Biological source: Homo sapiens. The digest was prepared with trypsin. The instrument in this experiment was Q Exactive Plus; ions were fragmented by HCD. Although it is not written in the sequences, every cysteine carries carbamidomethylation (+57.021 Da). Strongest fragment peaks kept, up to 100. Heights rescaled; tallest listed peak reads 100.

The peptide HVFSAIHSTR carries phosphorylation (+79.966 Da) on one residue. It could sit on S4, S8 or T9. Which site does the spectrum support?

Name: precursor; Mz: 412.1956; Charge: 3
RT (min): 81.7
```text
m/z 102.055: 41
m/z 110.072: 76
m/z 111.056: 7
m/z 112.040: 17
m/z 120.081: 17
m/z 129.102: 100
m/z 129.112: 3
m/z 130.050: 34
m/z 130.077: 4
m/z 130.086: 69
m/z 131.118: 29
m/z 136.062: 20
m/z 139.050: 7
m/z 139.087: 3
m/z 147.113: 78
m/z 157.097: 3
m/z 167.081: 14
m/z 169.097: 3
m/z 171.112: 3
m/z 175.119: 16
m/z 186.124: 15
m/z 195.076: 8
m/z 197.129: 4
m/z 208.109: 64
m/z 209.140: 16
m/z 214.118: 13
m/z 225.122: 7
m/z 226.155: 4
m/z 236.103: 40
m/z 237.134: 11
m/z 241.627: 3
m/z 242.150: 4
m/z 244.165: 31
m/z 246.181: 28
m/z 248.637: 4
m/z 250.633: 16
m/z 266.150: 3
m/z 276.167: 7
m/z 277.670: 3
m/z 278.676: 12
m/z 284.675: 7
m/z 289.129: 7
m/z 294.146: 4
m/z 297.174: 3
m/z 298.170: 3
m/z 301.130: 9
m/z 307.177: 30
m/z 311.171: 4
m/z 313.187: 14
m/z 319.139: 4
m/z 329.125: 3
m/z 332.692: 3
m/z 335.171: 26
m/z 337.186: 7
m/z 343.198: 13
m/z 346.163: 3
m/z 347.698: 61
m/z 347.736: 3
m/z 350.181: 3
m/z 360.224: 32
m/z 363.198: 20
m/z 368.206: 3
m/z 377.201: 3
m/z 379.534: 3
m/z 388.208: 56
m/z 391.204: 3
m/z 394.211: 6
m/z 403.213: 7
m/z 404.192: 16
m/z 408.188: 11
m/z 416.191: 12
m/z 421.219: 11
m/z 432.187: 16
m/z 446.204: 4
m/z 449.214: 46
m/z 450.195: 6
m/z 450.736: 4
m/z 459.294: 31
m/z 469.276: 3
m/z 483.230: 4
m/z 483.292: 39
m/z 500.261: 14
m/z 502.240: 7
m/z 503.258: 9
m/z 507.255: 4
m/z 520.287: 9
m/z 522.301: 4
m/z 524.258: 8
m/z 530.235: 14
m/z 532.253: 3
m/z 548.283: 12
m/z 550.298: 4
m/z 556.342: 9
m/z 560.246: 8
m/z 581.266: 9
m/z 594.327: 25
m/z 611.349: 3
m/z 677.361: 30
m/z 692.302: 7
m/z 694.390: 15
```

ion(s): y4++ at 250.633, y5++ at 307.177 and y3+ at 363.198 | fits: S4 | does not fit: S8. With the modification on S4 there is a fit to y4++ at 250.633, y5++ at 307.177 and y3+ at 363.198; with it on T9 there is not. site: S4 | peptide: HVFS(ph)AIHSTR.

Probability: 99%
Annotation: 175.119 (y1+); 276.167 (y2+); 363.198 (y3+); 500.261 (y4+); 250.633 (y4++); 307.177 (y5++); 237.134 (b2+); 483.230 (y4-NH3+); 241.627 (y4-H2O++); 298.170 (y5-H2O++); 377.201 (y7-H3PO4++); 450.736 (y8-H3PO4++); 524.258 (b5-H3PO4+); 209.140 (a2+); 379.534 (prec-H3PO4+++); 110.072 (immonium H); 120.081 (immonium F); 129.112 (immonium R)